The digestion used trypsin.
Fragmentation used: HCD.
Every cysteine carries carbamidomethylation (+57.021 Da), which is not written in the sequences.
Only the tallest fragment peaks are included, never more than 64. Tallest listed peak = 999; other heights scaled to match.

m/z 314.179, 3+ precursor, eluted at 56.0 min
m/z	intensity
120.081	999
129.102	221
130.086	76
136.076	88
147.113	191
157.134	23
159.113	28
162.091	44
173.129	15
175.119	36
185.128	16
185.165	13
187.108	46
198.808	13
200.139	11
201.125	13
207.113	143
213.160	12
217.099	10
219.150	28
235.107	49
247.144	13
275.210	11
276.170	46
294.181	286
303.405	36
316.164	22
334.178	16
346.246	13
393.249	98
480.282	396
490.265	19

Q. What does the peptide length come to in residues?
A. The peptide is 8 residues long.

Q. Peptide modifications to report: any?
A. Negative.

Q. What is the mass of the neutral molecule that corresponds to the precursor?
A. 939.515 Da = 3 × (m/z − 1.00728).

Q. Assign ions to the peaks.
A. {"120.081": "imm(F)", "129.102": "y1-H2O", "147.113": "y1", "207.113": "a2", "136.076": "imm(Y)", "130.086": "y1-NH3", "235.107": "b2", "219.150": "int FV-CO", "247.144": "int FV", "346.246": "y3", "200.139": "int AK", "275.210": "y2", "217.099": "b2-H2O"}

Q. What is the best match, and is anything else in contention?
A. AYNFVAKK
Confidence: 0.90
Other possibilities: none

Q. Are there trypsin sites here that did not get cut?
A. 1; cleavage was missed after K7.

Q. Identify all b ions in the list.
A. b2.

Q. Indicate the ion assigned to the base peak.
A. Peak at m/z 120.081, assigned imm(F): the immonium ion of phenylalanine.